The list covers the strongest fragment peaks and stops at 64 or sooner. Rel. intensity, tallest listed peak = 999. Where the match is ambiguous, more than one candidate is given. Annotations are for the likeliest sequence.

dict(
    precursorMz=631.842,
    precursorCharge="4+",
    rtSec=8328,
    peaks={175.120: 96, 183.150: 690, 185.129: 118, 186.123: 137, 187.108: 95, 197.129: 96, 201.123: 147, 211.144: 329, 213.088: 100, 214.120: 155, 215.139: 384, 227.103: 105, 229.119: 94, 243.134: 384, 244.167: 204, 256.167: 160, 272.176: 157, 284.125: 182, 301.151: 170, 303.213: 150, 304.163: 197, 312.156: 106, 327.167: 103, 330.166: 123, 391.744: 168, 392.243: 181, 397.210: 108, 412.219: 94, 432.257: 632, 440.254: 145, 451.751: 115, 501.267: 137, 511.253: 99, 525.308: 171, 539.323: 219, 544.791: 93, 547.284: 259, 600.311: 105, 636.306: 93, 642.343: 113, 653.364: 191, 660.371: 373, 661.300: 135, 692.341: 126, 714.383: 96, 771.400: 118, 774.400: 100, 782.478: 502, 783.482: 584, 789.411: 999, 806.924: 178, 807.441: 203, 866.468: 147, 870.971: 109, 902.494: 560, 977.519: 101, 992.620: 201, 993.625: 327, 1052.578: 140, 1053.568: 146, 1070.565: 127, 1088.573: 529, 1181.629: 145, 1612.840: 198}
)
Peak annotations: 303.21 (y2+ +RK); 432.26 (y3+ +E); 547.28 (y4+ +D); 660.37 (y5+ +I); 789.41 (y6+ +E); 902.49 (y7+ +I); 451.75 (y7++); 1088.57 (y8+ +W); 544.79 (y8++); 1612.84 (y13+); 806.92 (y13++); 870.97 (y14++ +K); 977.52 (y16++ +NV); 1070.57 (y18++ +SV); 256.17 (b3+ +AAL); 771.40 (y6-H2O+); 600.31 (y9-NH3++); 284.13 (internal-PDA); 301.15 (internal-SVN); 312.16 (internal-LES-H2O); 330.17 (internal-LES); 397.21 (internal-PDAL); 412.22 (internal-KPDA); 440.25 (internal-VKPD)
Peptide call: AALESVNVKPDALQWIEIDERK [secure]
Modified residues: none
Elemental formula: C112H182N30O36
Monoisotopic mass: 2523.3333 Da
Intensity explained: 42%
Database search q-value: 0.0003
Protein's organism: Caenorhabditis elegans
Neutral mass: 2523.339 Da

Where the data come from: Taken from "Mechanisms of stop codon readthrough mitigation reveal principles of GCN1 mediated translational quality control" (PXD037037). The study covers Caenorhabditis elegans and Homo sapiens. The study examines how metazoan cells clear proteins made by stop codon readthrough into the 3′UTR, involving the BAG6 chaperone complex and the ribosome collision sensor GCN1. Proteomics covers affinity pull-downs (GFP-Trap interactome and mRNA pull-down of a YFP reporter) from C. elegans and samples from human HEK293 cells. For digestion, trypsin was used. Instrument: Q Exactive HF, HCD.